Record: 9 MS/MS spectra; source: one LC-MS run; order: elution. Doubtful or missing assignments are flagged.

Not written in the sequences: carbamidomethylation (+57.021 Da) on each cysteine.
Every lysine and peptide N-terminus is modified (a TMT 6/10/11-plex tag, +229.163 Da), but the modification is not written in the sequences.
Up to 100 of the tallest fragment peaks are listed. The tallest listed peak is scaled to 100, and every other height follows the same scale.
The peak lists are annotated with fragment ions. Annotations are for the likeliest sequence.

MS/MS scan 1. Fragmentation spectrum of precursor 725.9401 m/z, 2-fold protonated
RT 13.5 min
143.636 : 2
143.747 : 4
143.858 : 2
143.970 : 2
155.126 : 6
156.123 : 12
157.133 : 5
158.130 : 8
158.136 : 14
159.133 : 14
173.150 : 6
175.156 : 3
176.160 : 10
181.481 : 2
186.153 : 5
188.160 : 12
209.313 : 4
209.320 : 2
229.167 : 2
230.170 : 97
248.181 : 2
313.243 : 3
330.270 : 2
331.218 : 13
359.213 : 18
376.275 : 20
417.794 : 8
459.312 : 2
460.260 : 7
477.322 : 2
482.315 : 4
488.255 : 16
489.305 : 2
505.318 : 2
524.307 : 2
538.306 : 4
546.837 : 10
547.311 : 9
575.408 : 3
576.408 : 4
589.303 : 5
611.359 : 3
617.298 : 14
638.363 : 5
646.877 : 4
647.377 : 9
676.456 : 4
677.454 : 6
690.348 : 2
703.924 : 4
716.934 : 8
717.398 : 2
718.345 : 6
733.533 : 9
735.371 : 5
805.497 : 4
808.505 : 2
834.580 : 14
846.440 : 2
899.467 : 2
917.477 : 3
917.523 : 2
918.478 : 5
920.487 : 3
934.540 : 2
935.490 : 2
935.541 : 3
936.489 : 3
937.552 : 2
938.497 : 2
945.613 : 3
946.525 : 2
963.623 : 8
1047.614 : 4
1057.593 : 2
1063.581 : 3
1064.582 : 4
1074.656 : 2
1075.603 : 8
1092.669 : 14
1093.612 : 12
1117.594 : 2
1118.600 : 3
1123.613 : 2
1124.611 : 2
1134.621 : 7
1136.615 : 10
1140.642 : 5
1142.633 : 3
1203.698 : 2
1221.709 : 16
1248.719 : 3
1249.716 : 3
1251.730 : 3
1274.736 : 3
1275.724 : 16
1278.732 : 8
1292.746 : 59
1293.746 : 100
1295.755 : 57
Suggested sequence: no peptide assigned
Precursor neutral mass: 1449.866 Da

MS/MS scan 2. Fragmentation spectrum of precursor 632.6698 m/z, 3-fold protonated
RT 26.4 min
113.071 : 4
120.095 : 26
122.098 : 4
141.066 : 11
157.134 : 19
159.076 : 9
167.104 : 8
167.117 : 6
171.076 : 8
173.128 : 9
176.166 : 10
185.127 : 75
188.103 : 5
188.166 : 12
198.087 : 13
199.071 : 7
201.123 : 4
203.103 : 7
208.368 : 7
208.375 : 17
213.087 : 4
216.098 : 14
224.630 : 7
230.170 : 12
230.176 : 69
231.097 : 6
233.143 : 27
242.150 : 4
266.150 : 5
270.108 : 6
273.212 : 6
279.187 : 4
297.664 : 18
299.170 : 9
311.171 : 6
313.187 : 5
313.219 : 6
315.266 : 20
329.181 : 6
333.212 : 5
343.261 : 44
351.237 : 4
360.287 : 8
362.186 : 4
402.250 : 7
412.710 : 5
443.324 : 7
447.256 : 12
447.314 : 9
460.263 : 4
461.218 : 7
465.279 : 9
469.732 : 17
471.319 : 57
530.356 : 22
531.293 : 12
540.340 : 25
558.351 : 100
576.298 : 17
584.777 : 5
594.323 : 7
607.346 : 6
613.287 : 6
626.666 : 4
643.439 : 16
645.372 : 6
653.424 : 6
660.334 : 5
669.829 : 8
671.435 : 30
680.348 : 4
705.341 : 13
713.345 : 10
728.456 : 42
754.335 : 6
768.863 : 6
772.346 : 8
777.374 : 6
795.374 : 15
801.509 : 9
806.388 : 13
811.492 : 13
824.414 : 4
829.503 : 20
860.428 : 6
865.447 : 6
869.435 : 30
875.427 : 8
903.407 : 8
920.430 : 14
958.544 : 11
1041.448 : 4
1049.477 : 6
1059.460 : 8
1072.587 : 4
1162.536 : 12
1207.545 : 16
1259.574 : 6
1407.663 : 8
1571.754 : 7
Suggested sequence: no reliable match
Precursor neutral mass: 1894.988 Da

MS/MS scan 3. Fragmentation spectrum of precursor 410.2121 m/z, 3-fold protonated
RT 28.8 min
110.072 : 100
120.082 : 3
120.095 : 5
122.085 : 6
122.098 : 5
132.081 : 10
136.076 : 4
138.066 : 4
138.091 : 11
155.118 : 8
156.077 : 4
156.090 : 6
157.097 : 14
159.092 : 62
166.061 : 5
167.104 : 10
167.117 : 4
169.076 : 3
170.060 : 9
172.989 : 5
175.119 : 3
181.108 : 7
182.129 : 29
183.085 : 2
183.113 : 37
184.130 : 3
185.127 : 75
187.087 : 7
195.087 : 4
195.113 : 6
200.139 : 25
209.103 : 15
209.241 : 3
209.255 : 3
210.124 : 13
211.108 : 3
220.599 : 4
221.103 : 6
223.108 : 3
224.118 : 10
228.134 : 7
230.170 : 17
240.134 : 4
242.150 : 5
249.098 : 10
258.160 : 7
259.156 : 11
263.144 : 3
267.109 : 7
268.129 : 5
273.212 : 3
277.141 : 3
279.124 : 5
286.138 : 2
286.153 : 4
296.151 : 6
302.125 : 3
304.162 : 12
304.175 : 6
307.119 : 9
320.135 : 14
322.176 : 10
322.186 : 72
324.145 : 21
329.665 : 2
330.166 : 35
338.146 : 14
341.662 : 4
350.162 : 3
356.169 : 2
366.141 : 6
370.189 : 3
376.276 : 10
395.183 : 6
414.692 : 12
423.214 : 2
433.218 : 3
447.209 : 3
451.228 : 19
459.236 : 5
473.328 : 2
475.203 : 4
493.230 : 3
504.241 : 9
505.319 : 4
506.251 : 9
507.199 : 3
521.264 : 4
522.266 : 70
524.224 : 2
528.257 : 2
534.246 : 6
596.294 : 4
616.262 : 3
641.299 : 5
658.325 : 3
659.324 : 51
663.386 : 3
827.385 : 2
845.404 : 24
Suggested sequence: no peptide assigned
Precursor neutral mass: 1227.614 Da

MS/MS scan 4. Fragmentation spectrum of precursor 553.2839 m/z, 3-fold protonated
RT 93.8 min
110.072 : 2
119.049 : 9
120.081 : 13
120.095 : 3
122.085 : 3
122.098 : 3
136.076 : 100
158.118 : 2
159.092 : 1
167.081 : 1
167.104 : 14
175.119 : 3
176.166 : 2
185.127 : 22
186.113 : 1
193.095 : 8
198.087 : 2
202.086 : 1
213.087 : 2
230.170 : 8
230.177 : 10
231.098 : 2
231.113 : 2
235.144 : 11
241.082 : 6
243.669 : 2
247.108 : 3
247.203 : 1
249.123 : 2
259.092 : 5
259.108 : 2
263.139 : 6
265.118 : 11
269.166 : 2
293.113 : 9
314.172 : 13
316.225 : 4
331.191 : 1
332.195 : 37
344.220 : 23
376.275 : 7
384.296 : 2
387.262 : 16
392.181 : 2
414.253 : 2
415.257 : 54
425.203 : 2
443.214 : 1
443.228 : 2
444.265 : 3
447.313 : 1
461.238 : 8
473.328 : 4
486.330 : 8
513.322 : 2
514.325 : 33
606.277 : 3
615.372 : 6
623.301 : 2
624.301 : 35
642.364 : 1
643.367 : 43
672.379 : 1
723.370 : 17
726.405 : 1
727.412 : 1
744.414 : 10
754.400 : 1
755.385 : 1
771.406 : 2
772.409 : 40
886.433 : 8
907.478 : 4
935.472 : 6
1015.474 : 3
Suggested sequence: unidentified
Precursor neutral mass: 1656.830 Da

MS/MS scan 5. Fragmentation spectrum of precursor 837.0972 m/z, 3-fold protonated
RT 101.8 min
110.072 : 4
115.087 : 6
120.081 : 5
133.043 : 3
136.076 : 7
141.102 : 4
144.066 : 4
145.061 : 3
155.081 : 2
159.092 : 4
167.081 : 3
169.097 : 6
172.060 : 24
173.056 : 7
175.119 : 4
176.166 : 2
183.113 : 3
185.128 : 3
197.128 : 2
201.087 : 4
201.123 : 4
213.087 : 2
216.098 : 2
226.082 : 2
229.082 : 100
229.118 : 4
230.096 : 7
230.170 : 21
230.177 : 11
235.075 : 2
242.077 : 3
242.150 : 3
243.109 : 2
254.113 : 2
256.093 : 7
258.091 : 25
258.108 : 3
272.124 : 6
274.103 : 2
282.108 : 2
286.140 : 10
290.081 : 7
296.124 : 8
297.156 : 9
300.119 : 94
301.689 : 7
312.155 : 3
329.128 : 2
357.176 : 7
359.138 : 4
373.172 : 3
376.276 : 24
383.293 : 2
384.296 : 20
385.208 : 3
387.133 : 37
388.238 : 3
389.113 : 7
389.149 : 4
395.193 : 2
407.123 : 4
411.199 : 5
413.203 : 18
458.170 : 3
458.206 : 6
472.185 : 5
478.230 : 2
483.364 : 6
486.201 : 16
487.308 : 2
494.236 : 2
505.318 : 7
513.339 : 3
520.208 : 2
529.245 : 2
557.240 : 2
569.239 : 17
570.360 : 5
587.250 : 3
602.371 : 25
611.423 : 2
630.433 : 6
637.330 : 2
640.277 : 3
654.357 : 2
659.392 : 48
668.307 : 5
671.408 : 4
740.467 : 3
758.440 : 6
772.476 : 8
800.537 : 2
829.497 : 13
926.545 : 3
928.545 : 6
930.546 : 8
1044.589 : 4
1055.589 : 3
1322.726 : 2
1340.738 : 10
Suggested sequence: no peptide assigned
Precursor neutral mass: 2508.270 Da

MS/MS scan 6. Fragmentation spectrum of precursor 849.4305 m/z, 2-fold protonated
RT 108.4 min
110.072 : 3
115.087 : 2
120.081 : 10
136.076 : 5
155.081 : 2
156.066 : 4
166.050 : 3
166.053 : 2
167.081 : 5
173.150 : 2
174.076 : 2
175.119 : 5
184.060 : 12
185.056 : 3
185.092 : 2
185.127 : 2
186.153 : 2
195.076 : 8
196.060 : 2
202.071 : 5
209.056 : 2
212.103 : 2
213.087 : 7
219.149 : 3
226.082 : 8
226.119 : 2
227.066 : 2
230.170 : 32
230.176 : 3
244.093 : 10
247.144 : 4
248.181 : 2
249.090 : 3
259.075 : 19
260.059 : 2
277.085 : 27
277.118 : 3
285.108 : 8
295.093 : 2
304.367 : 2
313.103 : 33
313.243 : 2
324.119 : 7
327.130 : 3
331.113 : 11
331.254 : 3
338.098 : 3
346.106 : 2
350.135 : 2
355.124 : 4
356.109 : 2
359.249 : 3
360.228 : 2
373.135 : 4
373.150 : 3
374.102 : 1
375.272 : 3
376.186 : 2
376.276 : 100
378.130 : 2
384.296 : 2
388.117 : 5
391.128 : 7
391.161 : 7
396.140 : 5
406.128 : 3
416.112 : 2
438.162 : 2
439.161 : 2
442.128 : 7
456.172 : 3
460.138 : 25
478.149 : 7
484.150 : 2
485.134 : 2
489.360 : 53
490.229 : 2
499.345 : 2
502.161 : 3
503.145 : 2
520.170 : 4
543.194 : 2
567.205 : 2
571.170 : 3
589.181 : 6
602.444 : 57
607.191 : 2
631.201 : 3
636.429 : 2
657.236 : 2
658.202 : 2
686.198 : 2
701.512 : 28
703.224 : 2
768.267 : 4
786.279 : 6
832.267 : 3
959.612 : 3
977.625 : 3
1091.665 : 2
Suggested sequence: unknown
Precursor neutral mass: 1696.846 Da

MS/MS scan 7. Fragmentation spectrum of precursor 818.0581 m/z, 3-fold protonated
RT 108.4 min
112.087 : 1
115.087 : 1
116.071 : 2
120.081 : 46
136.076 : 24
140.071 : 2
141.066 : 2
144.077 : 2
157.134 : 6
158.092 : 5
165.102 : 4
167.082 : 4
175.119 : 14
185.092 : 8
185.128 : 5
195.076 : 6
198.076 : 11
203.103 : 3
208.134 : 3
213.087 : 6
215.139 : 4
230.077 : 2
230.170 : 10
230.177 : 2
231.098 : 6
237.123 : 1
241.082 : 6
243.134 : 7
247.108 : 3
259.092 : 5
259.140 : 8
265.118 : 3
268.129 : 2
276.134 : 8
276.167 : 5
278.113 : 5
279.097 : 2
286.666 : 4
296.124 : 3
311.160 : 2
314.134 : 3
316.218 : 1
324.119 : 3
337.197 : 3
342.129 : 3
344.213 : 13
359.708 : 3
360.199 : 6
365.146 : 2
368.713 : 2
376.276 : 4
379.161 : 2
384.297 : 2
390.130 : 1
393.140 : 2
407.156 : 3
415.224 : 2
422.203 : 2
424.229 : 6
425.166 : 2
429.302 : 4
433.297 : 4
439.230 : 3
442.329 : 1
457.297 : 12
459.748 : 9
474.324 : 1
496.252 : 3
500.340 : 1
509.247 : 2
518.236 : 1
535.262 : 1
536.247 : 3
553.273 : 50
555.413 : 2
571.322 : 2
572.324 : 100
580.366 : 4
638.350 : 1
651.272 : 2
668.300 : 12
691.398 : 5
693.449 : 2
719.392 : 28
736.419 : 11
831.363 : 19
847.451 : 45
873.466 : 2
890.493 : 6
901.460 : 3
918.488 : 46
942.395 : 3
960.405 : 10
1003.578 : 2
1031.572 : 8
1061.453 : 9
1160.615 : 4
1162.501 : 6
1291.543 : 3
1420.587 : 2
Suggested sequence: unidentified
Precursor neutral mass: 2451.152 Da

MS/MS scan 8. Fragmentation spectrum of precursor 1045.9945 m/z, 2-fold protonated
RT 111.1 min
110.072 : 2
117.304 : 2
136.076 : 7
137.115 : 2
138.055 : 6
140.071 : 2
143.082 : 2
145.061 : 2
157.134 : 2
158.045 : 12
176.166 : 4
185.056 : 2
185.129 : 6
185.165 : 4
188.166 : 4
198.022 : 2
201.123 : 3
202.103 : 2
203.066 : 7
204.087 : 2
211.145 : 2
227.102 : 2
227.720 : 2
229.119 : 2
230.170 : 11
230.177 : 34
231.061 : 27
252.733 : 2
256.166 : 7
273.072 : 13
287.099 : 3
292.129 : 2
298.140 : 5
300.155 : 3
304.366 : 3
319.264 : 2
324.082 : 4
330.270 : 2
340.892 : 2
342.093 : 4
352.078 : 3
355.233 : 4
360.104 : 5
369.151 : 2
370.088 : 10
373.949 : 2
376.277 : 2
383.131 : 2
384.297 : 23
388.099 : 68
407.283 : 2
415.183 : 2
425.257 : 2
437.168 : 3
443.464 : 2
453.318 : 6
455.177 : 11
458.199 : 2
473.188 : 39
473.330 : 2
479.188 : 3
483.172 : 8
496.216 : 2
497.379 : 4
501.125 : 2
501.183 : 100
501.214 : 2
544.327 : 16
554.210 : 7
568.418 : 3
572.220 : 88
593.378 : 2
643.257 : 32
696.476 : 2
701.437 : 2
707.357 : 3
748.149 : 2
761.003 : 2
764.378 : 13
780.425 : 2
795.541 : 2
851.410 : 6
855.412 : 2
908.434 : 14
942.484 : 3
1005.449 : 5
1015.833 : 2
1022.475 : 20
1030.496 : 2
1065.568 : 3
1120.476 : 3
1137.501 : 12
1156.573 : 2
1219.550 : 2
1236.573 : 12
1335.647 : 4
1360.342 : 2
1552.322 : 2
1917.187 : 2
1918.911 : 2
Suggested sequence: no reliable match
Precursor neutral mass: 2089.974 Da

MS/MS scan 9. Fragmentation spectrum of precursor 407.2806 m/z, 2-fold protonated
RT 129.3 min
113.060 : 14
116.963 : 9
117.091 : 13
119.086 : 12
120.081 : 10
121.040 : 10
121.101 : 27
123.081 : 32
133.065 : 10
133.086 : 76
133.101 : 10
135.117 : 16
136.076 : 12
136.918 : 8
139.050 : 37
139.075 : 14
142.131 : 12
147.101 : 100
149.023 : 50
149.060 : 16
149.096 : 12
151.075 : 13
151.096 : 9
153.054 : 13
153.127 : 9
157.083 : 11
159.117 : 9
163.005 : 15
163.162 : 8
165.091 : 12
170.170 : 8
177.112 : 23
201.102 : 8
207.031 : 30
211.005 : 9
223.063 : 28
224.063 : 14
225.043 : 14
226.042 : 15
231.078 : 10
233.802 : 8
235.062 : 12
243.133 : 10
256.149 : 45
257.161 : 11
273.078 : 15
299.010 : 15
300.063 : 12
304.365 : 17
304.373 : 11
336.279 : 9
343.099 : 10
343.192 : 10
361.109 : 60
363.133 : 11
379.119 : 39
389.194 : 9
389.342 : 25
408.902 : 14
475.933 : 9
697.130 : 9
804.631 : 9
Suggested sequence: unknown
Precursor neutral mass: 812.547 Da

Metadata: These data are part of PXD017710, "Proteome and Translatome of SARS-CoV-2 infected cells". Organism: Homo sapiens. Experimental condition: run type: fraction series; material: cells; fraction: 2. Proteins were cut into peptides with trypsin. Fragmentation was carried out by HCD, with Q Exactive HF as the instrument.